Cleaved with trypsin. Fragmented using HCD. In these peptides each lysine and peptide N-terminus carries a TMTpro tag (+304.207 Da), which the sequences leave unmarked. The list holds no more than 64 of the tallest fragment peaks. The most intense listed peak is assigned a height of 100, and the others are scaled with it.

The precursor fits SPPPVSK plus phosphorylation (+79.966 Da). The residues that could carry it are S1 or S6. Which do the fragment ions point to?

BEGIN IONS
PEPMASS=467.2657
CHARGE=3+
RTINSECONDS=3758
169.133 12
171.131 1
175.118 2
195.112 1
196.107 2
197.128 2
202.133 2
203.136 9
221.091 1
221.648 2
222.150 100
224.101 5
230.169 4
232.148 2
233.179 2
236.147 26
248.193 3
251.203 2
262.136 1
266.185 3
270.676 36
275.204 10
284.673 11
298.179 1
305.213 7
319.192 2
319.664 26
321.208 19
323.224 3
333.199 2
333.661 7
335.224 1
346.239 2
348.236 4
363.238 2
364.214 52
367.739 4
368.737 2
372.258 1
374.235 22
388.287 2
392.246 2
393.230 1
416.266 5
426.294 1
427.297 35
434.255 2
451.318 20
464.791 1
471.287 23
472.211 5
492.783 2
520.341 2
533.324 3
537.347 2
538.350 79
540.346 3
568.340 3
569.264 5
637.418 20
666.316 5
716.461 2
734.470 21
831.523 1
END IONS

When tested against y2 at 538.350, y3 at 637.418 and y4 at 734.470, the placement at S1 holds and the placement at S6 does not. The position is S1, as in S(+79.97)PPPVSK.

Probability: 0.99
Interpreted peaks: 305.21 [intact tag], 367.74 [y4^2+], 416.27 [y5^2+], 451.32 [y1], 464.79 [y6^2+], 471.29 [b2-H3PO4], 472.21 [b1], 520.34 [y2-H2O], 538.35 [y2], 568.34 [b3-H3PO4], 569.26 [b2], 637.42 [y3], 666.32 [b3], 716.46 [y4-H2O], 734.47 [y4], 831.52 [y5]